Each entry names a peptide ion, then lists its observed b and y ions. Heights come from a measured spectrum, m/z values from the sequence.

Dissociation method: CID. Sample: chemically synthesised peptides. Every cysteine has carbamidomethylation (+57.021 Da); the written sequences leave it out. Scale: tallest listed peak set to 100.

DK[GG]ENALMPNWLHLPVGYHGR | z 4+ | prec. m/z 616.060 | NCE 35
295.146	1	y5++
300.168	1	y8+++
336.651	1	b5++
358.172	4	b2
369.199	2	y3
393.193	13	b6++
445.575	3	y11+++
449.748	5	y8++
458.713	4	b7++
487.215	4	b3
507.240	2	b8++
515.941	100	y13+++
518.278	6	y9++
532.263	2	y4
559.621	19	y14+++
564.261	1	b9++
574.820	11	y10++
589.284	9	y5
591.963	3	b14+++
597.315	13	y15+++
601.258	4	b4
624.986	1	b15+++
657.301	2	b10++
659.009	2	y17+++
667.859	6	y11++
672.295	12	b5
688.353	1	y6
702.023	3	y18+++
724.881	5	y12++
744.034	10	b18+++
763.041	1	b19+++
773.407	96	y13++
782.372	2	b12++
782.736	3	y19+++
785.405	38	y7
838.914	19	b13++
895.470	5	y15++
898.489	4	y8
916.419	14	b7
1035.548	1	y9

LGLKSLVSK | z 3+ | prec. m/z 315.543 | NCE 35
147.113	4	y1
167.110	2	y3++
171.113	7	b2
234.145	7	y2
267.168	2	y5++
284.197	4	b3
306.708	56	b6++
331.216	2	y6++
333.213	11	y3
356.242	2	b7++
387.758	23	y7++
399.758	1	b8++
412.292	1	b4
416.269	100	y8++
446.297	4	y4
499.324	1	b5
533.329	2	y5
612.408	1	b6

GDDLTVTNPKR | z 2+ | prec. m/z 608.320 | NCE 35
175.119	3	y1
288.083	20	b3
303.214	1	y2
308.182	1	y5++
357.716	6	y6++
400.267	36	y3
401.167	9	b4
464.782	41	y8++
502.214	17	b5
514.310	100	y4
521.264	7	b10++
522.296	52	y9++
579.809	8	y10++
601.283	2	b6
615.357	67	y5
702.330	31	b7
714.426	64	y6
815.473	69	y7
816.373	20	b8
928.557	2	y8
1041.521	2	b10
1043.584	1	y9

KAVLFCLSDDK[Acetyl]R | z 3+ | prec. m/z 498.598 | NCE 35
175.119	3	y1
206.650	1	b4++
230.629	3	y3++
280.184	2	b5++
288.143	16	y4++
299.208	9	b3
331.659	40	y5++
345.224	13	y2
360.199	38	b6++
388.201	18	y6++
412.292	18	b4
416.741	52	b7++
460.251	85	y3
468.216	43	y7++
517.771	19	b9++
541.750	18	y8++
559.360	37	b5
575.278	76	y4
598.292	10	y9++
647.827	1	y10++
660.337	8	b11++
662.310	100	y5
683.345	6	y11++
719.391	40	b6
775.394	25	y6
832.475	31	b7
919.507	4	b8

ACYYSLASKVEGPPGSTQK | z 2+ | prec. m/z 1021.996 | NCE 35
376.219	3	y3
395.138	7	b3
463.251	4	y4
520.273	4	y5
558.202	5	b4
572.279	3	b10++
607.822	3	y12++
617.325	11	y6
643.341	3	y13++
645.234	5	b5
665.311	2	b12++
699.883	2	y14++
713.837	3	b13++
714.378	48	y7
743.399	9	y15++
758.318	9	b6
762.364	2	b14++
771.400	100	y8
824.931	9	y16++
829.355	9	b7
834.390	1	b16++
884.914	2	b17++
900.442	55	y9
906.462	19	y17++
916.387	8	b8
948.943	5	b18++
986.478	9	y18++
999.511	67	y10
1044.482	8	b9
1127.605	27	y11
1143.550	33	b10
1214.638	62	y12
1272.593	62	b11
1285.675	54	y13
1329.614	27	b12
1398.759	17	y14
1426.667	3	b13
1485.791	16	y15
1580.741	1	b15
1648.854	5	y16
1667.773	2	b16
1768.821	2	b17
1811.917	2	y17

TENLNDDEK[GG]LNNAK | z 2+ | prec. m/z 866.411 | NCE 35
332.193	11	y3
345.140	14	b3
446.236	36	y4
458.225	13	b4
523.267	1	y8++
559.320	45	y5
572.267	11	b5
580.781	3	y9++
637.802	13	y10++
687.294	15	b6
694.344	16	y11++
751.366	100	y12++
757.840	1	b12++
793.358	8	b13++
801.458	36	y6
802.321	25	b7
815.887	9	y13++
930.500	28	y7
931.364	17	b8
1045.527	38	y8
1160.554	42	y9
1173.502	17	b9
1274.597	58	y10
1286.586	24	b10
1387.681	14	y11
1400.629	9	b11
1501.724	5	y12
1514.672	5	b12
1585.709	5	b13

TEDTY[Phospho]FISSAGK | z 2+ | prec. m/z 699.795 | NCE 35
204.134	2	y2
231.098	11	b2
275.171	3	y3
346.124	7	b3
362.203	11	y4
447.172	5	b4
449.235	30	y5
527.236	2	y9++
562.320	11	y6
584.750	21	y10++
649.271	3	y11++
690.202	100	b5
709.388	19	y7
837.270	5	b6
950.354	12	b7
952.418	22	y8
1037.386	5	b8
1053.465	19	y9
1168.492	53	y10
1195.455	2	b10
1252.477	2	b11

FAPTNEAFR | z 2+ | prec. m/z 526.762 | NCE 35
219.113	4	b2
417.709	100	y7++
453.227	1	y8++
636.310	2	y5
737.358	1	y6
834.410	13	y7

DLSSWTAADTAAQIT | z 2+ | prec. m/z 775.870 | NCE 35
233.150	7	y2
361.208	7	y3
432.245	14	y4
503.282	7	y5
589.262	29	b5
604.330	21	y6
690.309	36	b6
719.357	100	y7
761.346	57	b7
790.394	29	y8
832.384	50	b8
861.431	36	y9
947.411	36	b9
962.479	57	y10
1048.458	14	b10
1119.495	21	b11
1148.558	14	y11
1190.532	29	b12
1318.591	93	b13